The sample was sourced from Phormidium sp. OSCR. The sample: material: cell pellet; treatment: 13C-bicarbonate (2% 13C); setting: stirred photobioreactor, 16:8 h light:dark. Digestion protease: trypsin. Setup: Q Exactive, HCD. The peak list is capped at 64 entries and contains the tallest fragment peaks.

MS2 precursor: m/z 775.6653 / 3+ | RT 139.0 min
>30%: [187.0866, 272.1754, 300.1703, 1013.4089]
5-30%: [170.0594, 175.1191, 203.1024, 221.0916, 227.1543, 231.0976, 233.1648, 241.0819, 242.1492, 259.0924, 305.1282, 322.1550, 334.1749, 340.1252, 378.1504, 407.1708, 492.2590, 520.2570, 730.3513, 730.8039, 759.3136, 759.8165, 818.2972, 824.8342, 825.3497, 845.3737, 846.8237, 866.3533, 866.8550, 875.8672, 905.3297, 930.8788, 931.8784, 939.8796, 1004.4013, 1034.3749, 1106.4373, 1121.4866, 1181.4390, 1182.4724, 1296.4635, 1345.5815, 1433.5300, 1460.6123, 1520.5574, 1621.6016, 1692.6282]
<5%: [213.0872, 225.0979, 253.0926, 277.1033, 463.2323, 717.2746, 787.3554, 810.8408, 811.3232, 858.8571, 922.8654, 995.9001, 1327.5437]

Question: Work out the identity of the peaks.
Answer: 203.1024 -> int TE-CO; 213.0872 -> int TE-H2O; 221.0916 -> int YG; 225.0979 -> int SH; 231.0976 -> int TE; 242.1492 -> int GIA; 253.0926 -> int HD; 259.0924 -> y2-H2O; 272.1754 -> a2; 277.1033 -> y2; 300.1703 -> b2; 334.1749 -> int YGI; 340.1252 -> int SHD; 378.1504 -> y3; 407.1708 -> int WYG; 463.2323 -> b3; 492.2590 -> a4; 520.2570 -> b4; 717.2746 -> y12++; 818.2972 -> y7; 846.8237 -> y15++; 905.3297 -> y8; 922.8654 -> y17-H2O++; 931.8784 -> y17++; 1004.4013 -> y18-H2O++; 1013.4089 -> y18++; 1034.3749 -> y9; 1106.4373 -> y19++; 1181.4390 -> y10; 1296.4635 -> y11; 1433.5300 -> y12; 1520.5574 -> y13; 1621.6016 -> y14; 1692.6282 -> y15

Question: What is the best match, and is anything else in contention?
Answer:
  IWYGIATSHDFESHDGMTEE | 0.99

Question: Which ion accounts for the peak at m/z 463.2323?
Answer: At m/z 463.2323: b3, corresponding to the first 3 residues (IWY), charge 1+.

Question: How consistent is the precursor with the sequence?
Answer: Calculated m/z 775.6637 implies an error of +2.1 ppm.

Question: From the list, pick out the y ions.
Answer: y2, y3, y7, y8, y9, y10, y11, y12, y13, y14, y15, y17, y18 and y19.